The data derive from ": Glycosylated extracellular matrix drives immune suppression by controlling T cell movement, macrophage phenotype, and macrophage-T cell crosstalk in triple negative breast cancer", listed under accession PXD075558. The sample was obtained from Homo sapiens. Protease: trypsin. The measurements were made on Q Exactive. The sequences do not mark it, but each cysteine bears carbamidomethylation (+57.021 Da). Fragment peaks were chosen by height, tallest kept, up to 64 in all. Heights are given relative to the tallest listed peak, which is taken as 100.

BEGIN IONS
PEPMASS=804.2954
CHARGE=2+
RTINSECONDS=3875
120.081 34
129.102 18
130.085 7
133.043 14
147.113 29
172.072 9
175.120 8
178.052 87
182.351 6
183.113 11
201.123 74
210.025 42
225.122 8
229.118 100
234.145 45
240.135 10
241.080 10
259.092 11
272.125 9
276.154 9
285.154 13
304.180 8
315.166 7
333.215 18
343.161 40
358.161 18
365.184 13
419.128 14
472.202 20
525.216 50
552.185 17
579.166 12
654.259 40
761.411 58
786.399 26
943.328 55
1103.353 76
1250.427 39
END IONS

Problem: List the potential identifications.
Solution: VEEFCCEECMSK
ID confidence: 99%
Not ruled out: nothing close

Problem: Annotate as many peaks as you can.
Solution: 147.113 = y1; 234.145 = y2; 365.184 = y3; 525.216 = y4; 654.259 = y5; 943.328 = y7; 1103.353 = y8; 552.185 = y8^2+; 1250.427 = y9; 229.118 = b2; 358.161 = b3; 129.102 = y1-H2O; 130.085 = y1-NH3; 201.123 = a2; 241.080 = int. EE-H2O; 259.092 = int. EE; 120.081 = immonium F; 133.043 = immonium C(cam)

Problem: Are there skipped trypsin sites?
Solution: Zero.